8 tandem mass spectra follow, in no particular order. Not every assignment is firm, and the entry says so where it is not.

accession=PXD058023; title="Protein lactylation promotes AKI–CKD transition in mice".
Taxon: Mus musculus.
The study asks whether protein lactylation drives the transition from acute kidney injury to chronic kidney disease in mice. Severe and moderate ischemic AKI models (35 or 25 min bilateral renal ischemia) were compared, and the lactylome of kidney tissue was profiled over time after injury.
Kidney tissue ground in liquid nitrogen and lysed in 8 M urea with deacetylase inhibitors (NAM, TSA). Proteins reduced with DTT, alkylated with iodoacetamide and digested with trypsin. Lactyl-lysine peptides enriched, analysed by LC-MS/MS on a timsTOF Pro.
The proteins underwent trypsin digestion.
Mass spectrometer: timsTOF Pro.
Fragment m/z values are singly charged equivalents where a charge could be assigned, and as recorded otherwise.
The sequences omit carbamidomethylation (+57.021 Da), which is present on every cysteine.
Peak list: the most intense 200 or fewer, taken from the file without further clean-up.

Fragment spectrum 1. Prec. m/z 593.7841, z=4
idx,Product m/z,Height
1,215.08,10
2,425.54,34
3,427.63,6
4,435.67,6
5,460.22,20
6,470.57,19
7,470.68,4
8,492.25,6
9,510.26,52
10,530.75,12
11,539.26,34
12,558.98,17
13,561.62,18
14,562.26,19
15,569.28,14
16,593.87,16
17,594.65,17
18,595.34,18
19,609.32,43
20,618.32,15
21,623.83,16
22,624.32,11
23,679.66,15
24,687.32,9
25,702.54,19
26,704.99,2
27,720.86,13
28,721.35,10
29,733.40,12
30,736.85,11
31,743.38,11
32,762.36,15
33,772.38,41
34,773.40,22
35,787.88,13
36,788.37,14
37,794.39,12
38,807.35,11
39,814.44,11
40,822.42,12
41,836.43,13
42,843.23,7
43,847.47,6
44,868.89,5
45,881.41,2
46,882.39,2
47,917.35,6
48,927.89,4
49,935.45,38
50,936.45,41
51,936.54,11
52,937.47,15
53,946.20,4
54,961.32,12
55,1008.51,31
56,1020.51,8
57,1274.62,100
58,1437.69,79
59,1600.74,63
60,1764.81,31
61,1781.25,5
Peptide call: EHVGTDHLGNK[hydroxyisobutyryl]YYYVAEYK, probability 0.40
Assigned peaks:
m/z 510.26: y4
m/z 609.32: y5
m/z 772.38: y6
m/z 935.45: y7
m/z 530.75: b10^2
m/z 1274.62: b11
m/z 425.54: b11^3
m/z 1437.69: b12
m/z 1600.74: b13
m/z 882.39: b14^2
m/z 492.25: y4-H2O
m/z 936.45: y7 13C

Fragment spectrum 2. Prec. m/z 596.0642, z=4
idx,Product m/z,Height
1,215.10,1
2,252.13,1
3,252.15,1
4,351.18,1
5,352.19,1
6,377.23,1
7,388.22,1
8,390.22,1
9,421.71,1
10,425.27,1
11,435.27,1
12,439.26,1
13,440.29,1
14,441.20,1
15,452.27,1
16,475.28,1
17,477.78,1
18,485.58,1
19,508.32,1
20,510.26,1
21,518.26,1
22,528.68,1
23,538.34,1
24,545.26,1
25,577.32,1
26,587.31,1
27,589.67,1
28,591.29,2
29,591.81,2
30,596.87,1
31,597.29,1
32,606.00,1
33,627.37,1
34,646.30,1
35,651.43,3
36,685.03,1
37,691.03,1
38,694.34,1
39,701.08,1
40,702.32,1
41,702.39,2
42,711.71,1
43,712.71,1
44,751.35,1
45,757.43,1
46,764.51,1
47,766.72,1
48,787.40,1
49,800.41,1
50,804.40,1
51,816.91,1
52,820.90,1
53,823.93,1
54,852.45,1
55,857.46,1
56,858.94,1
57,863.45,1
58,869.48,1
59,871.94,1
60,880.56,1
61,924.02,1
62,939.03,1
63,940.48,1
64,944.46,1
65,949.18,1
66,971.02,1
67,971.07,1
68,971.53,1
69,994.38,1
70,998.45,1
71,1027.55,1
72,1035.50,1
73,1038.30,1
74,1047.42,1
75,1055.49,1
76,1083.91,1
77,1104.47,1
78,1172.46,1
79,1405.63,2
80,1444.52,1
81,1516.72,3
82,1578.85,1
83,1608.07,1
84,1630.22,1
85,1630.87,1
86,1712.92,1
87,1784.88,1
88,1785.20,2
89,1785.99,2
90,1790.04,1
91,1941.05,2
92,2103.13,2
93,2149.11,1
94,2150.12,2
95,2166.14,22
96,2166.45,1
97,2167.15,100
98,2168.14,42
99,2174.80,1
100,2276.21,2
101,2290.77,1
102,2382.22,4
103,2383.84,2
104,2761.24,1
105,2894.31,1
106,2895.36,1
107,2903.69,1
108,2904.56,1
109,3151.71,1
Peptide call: none found

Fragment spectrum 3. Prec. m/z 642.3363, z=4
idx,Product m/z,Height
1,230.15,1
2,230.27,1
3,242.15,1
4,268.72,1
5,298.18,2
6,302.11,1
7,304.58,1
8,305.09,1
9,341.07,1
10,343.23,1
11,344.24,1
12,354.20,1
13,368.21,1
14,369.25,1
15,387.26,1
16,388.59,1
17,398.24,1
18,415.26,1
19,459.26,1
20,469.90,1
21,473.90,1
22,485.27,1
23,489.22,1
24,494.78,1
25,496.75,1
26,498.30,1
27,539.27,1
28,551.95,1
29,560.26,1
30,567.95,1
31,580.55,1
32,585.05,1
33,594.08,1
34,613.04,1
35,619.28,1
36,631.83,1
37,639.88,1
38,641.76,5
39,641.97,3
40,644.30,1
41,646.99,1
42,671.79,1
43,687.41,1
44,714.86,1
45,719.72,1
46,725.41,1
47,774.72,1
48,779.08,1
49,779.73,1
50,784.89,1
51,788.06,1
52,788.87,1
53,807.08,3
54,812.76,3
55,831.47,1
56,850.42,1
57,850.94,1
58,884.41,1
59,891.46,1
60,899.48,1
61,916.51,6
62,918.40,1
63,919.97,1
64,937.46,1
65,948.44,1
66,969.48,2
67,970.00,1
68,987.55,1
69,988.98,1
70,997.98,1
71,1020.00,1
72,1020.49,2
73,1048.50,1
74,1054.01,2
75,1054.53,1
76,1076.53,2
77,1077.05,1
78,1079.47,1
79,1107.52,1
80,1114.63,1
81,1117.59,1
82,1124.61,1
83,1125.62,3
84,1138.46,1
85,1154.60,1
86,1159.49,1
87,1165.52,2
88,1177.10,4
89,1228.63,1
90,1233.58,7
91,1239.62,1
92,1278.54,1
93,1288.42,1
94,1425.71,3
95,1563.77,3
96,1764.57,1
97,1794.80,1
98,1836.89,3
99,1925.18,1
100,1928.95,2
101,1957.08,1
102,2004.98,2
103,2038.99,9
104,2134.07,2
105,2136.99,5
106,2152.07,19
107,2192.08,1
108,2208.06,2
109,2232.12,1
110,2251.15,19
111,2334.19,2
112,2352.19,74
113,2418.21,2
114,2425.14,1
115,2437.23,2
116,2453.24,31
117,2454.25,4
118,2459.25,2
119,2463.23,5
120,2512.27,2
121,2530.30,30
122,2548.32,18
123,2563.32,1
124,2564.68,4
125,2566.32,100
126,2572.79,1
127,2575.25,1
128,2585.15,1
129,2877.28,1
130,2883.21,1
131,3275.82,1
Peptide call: LTTVLTTHHHWDHAGGNEK[Lactyl]LVK, probability 0.80
Assigned peaks:
m/z 916.51: y8
m/z 987.55: y9
m/z 1124.61: y10
m/z 1239.62: y11
m/z 1425.71: y12
m/z 850.42: y14^2
m/z 1836.89: y15
m/z 969.48: y16^2
m/z 2038.99: y17
m/z 1020.00: y17^2
m/z 2152.07: y18
m/z 1076.53: y18^2
m/z 2251.15: y19
m/z 2352.19: y20
m/z 2453.24: y21
m/z 415.26: b4
m/z 2208.06: b19
m/z 899.48: y8-NH3
m/z 485.27: y9-H2O^2
m/z 2134.07: y18-H2O
m/z 2334.19: y20-H2O
m/z 298.18: b3-H2O
m/z 387.26: a4
m/z 2566.32: parent
m/z 2454.25: y21 13C

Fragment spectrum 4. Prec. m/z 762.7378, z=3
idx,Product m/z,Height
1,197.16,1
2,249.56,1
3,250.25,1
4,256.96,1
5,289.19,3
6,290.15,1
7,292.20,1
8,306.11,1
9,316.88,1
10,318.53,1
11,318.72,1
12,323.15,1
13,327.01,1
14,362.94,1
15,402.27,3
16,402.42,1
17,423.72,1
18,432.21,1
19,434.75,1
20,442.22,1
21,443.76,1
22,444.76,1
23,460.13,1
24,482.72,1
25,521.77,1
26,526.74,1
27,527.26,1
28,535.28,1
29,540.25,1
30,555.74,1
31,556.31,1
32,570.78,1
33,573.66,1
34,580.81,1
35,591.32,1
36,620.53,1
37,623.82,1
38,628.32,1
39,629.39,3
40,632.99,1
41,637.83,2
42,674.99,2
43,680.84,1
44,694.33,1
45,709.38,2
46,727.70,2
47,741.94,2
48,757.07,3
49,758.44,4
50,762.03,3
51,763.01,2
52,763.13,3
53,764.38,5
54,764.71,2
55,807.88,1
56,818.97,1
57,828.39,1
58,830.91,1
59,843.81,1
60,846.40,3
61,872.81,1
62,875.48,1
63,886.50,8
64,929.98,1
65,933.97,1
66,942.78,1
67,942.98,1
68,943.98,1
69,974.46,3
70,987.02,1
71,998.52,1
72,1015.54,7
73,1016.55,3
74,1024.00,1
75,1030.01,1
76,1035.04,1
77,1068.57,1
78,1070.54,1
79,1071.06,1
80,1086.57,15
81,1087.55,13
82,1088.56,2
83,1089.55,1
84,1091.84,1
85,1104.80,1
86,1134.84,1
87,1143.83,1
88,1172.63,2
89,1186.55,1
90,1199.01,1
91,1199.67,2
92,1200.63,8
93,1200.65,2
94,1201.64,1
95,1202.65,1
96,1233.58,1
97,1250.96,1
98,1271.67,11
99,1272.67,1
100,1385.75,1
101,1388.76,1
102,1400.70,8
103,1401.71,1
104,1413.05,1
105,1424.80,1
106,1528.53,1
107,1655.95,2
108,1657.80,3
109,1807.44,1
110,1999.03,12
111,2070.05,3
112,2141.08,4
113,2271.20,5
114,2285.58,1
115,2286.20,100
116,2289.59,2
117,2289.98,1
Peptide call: MKDEQK[hydroxyisobutyryl]QLLAEQENIIAAK, probability 0.55 or MK[hydroxyisobutyryl]DEQKQLLAEQENIIAAK, probability 0.30
The doubt is over which residue is modified.
Assigned peaks under the best match:
m/z 289.19: y3
m/z 402.27: y4
m/z 629.39: y6
m/z 758.44: y7
m/z 886.50: y8
m/z 443.76: y8^2
m/z 1015.54: y9
m/z 1086.57: y10
m/z 1199.67: y11
m/z 846.40: b6
m/z 974.46: b7
m/z 1087.55: b8
m/z 1200.63: b9
m/z 1271.67: b10
m/z 1400.70: b11
m/z 1657.80: b13
m/z 942.98: b15^2
m/z 1035.04: b17^2
m/z 1070.54: b18^2
m/z 434.75: y8-H2O^2
m/z 998.52: y9-NH3
m/z 1068.57: y10-H2O
m/z 535.28: y10-NH3^2
m/z 591.32: y11-H2O^2
m/z 818.97: y14-H2O^2
m/z 828.39: b6-H2O
m/z 933.97: b15-H2O^2
m/z 1172.63: a9
m/z 757.07: parent-NH3^3
m/z 2286.20: parent
m/z 1016.55: y9 13C
m/z 1088.56: b8 13C
m/z 1201.64: b9 13C
m/z 1272.67: b10 13C
m/z 1401.71: b11 13C

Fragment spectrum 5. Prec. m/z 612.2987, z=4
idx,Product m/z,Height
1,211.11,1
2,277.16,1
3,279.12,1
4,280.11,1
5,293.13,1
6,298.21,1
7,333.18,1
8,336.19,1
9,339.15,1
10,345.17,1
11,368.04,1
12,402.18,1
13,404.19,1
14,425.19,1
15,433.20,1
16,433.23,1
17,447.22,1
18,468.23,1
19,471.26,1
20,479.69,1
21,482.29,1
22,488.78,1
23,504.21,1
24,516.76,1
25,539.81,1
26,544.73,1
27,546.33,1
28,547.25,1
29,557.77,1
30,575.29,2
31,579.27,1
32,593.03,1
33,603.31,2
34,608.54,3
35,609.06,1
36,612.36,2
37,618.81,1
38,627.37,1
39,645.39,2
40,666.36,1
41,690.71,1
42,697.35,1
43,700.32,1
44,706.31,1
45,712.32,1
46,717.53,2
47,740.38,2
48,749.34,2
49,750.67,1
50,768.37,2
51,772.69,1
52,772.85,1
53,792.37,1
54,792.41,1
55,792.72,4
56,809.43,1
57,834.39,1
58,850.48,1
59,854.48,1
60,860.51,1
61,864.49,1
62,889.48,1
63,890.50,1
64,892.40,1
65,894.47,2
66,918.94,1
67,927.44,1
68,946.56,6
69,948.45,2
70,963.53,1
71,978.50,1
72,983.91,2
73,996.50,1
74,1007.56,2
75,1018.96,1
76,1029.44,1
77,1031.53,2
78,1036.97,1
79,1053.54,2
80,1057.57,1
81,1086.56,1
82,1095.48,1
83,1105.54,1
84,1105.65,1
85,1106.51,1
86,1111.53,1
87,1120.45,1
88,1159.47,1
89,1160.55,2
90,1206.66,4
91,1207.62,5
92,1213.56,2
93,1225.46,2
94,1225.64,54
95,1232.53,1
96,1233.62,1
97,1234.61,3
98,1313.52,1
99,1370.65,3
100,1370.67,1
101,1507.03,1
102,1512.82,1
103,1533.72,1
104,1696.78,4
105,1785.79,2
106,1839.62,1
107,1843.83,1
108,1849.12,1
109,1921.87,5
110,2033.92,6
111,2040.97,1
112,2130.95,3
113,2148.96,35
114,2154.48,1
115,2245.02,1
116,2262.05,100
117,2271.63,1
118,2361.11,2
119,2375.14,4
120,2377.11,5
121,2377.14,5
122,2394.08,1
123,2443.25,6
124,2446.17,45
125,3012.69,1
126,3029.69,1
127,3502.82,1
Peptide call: unassigned

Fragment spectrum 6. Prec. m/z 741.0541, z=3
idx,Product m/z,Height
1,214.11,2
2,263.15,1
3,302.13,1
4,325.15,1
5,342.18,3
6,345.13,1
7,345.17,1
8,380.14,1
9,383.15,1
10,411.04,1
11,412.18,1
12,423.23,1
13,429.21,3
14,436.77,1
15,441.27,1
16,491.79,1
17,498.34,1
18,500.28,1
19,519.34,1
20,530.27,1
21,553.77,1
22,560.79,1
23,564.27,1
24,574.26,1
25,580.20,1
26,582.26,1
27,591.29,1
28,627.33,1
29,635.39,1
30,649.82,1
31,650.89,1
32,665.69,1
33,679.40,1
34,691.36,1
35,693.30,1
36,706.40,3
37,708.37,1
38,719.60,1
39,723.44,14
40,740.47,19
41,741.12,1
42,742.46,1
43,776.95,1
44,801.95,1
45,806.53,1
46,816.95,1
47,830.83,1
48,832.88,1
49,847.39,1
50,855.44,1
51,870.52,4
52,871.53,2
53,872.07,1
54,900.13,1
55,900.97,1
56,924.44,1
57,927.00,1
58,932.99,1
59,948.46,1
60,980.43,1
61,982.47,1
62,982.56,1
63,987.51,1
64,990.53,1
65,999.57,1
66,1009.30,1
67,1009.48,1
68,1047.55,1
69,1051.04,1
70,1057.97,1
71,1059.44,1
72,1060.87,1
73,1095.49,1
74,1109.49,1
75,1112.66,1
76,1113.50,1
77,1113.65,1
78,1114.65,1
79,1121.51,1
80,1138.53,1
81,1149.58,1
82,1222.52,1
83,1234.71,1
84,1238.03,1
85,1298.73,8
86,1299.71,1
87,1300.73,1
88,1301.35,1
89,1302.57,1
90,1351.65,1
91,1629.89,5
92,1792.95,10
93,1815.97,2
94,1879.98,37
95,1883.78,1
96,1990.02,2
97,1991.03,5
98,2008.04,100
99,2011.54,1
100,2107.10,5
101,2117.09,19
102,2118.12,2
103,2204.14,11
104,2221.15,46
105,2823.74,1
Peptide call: NVQSYW[Dioxidation]IWLEPM[Oxidation]KPIIR, probability 0.90
Assigned peaks:
m/z 498.34: y4
m/z 870.52: y7
m/z 999.57: y8
m/z 500.28: y8^2
m/z 1112.66: y9
m/z 1298.73: y10
m/z 706.40: y11^2
m/z 1629.89: y12
m/z 1792.95: y13
m/z 1879.98: y14
m/z 627.33: y14^3
m/z 2008.04: y15
m/z 2107.10: y16
m/z 214.11: b2
m/z 342.18: b3
m/z 429.21: b4
m/z 1109.49: b8
m/z 1351.65: b10
m/z 1815.97: y14-CH4SO
m/z 1990.02: y15-H2O
m/z 1991.03: y15-NH3
m/z 325.15: b3-NH3
m/z 412.18: b4-NH3
m/z 574.26: b5-H2O
m/z 2221.15: parent
m/z 582.26: internal SYW[Dioxidation]I

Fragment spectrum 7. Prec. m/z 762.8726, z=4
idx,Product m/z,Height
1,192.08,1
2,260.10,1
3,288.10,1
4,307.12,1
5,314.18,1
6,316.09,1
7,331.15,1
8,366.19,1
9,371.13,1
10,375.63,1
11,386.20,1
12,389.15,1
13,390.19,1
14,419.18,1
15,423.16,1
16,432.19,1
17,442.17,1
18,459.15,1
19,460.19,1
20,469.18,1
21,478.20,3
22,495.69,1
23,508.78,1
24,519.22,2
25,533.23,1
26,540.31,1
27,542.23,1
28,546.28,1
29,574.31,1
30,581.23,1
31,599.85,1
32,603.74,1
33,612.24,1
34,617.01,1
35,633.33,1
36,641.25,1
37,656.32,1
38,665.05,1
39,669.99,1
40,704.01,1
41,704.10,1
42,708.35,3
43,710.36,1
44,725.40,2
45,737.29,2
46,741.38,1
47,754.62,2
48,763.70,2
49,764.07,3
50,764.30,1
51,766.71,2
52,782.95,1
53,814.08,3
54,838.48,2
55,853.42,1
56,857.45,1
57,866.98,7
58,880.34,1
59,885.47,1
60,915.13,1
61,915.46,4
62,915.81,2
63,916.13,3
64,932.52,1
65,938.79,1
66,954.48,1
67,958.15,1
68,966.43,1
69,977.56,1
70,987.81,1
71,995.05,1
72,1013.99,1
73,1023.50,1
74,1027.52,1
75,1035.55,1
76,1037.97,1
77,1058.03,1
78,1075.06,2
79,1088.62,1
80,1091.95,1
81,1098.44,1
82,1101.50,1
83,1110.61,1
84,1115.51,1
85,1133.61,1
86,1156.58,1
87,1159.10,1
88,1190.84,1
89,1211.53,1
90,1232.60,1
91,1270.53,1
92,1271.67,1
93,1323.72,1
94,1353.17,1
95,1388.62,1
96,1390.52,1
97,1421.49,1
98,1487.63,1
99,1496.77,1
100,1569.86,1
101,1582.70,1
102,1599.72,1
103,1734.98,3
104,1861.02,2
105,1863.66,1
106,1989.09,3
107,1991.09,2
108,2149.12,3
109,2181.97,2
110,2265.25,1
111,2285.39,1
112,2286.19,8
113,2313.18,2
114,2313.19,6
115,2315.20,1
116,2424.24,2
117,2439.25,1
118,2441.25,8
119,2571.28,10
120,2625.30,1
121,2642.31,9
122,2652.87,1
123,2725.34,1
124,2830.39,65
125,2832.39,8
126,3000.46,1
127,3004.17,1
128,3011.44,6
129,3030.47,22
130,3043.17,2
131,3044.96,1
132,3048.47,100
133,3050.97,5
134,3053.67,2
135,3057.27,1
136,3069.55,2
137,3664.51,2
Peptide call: SMSTAMQYCQQGLIHPHTGAVFK[hydroxyisobutyryl]LEK, probability 0.25 or SMSTAMQYCQQGLIHPHTGAVFKLEK[hydroxyisobutyryl], probability 0.05
The doubt is over which residue is modified.
Assigned peaks under the best match:
m/z 977.56: y8
m/z 725.40: y12^2
m/z 838.48: y14^2
m/z 866.98: y15^2
m/z 1861.02: y16
m/z 1989.09: y17
m/z 995.05: y17^2
m/z 2149.12: y18
m/z 1075.06: y18^2
m/z 814.08: y20^3
m/z 2571.28: y21
m/z 2642.31: y22
m/z 915.13: y23^3
m/z 2830.39: y24
m/z 708.35: y24^4
m/z 987.81: y25^3
m/z 478.20: b5
m/z 737.29: b7
m/z 2625.30: y22-NH3
m/z 2725.34: y23-H2O
m/z 288.10: b3-H2O
m/z 389.15: b4-H2O
m/z 460.19: b5-H2O
m/z 2181.97: b20-H2O
m/z 3048.47: parent
m/z 432.19: internal TAMQ

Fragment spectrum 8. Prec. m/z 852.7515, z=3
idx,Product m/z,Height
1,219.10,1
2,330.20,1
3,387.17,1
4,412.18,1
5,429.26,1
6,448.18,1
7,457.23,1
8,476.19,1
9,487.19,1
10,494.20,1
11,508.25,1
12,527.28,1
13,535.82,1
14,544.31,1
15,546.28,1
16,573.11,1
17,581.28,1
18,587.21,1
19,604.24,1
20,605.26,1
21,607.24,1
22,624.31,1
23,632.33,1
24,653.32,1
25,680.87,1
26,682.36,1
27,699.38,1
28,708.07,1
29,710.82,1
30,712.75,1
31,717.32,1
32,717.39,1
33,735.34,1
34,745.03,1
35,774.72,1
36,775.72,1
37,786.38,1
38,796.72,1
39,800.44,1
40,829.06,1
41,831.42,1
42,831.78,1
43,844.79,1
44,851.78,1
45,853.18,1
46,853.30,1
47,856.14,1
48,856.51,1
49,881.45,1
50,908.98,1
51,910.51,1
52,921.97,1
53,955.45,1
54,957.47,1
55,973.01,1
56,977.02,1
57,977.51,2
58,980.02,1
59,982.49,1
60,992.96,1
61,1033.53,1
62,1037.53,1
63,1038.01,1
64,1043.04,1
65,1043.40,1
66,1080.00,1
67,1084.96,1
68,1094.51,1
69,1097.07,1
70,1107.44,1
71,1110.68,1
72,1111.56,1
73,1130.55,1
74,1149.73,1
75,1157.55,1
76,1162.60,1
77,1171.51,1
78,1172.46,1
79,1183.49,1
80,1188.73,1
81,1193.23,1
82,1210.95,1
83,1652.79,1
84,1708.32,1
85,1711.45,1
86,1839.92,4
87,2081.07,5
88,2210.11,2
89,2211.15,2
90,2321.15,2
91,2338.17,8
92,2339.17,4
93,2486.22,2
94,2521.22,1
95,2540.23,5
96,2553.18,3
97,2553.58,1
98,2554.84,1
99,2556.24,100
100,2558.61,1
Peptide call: AM[Oxidation]QEQLENYDFTKFHSLK[hydroxyisobutyryl]PK, probability 0.20 or AM[Oxidation]QEQLENYDFTK[hydroxyisobutyryl]FHSLKPK, probability 0.15
The doubt is over which residue is modified.
Assigned peaks under the best match:
m/z 535.82: y8^2
m/z 717.39: y11^2
m/z 1839.92: y14
m/z 977.02: y15^2
m/z 2081.07: y16
m/z 2210.11: y17
m/z 2338.17: y18
m/z 476.19: b4
m/z 604.24: b5
m/z 717.32: b6
m/z 2321.15: y18-NH3
m/z 412.18: b4-CH4SO
m/z 587.21: b5-NH3
m/z 448.18: a4
m/z 831.42: parent-CH4SO^3
m/z 2556.24: parent
m/z 2339.17: y18 13C